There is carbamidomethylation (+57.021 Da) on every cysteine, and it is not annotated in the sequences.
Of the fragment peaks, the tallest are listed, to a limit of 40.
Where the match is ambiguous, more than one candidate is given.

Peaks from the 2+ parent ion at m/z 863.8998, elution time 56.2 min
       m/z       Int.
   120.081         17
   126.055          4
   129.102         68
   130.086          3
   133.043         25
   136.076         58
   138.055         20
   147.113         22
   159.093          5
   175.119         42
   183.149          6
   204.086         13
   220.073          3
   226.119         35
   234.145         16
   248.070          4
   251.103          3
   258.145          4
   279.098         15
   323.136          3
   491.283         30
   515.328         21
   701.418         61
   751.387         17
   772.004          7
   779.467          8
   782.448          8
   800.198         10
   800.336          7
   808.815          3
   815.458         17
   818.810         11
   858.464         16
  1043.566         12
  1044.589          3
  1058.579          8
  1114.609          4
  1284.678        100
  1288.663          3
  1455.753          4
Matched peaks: y1-H2O 129.102, y7 701.418, immonium Y 136.076, y5 491.283, immonium C(cam) 133.043, y1 147.113, y8 815.458, y2 234.145, b2 279.098, y10 1043.566, int(IGS) 258.145, y11 1114.609, y13 1288.663, a2 251.103, y1-NH3 130.086
What it could be:
- YDCSSADINPIGSISK - 99%
Elemental formula: C72H115N19O28S | Calculated mass: 1725.7880 Da | Share of listed intensity explained: 48% | Source protein: Glutamine-dependent NAD(+) synthetase (At1g55090, Q9C723) | Protein positions: 529-544 | Neutral mass: 1725.785 Da

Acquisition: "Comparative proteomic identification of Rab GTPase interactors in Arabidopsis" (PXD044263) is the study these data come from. organism=Arabidopsis thaliana. Sample conditions: strain: Col-0; material: roots; treatment: naphthyl acetic acid; dose: 5 µM; time: 3 days after treatment (17 days growth); medium: 0.3x Murashige and Skoog, 1% sucrose, liquid; extract: anti-GFP co-immunoprecipitation of crosslinked microsomes. Cleavage enzyme: trypsin. The instrument in this experiment was Q Exactive.